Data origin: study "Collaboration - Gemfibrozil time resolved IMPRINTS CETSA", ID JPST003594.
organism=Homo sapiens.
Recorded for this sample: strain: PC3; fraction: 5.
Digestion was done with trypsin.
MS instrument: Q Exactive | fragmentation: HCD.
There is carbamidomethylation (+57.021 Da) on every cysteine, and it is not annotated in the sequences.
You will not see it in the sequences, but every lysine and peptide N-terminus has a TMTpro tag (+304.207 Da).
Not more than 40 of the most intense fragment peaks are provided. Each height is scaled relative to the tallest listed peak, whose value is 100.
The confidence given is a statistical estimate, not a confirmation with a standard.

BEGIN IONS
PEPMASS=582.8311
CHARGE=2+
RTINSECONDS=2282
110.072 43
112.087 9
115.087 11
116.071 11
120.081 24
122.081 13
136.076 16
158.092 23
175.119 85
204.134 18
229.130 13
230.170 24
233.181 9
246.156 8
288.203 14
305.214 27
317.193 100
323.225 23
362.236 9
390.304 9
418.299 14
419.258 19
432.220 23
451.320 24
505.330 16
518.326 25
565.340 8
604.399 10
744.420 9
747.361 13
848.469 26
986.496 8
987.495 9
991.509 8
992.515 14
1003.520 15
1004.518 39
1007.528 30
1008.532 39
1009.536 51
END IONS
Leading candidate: LSVEDAAR (0.99)
Calculated mass: 1163.6471 Da; Precursor mass error: +0.5 ppm; Intensity explained: 42%; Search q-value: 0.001; Observed mass: 1163.648 Da; Peptide ends: one end was not made by the enzyme; Residues whose order the peaks leave open: none
Fragment assignments: 317.19 y3; 175.12 y1; 305.21 tag ion; 848.47 b5; 158.09 y1-17; 432.22 y4; 505.33 b2; 418.30 b1; 747.36 y7; 229.13 y2-17; 604.40 b3; 390.30 a1; 112.09 imm. R-17; 246.16 y2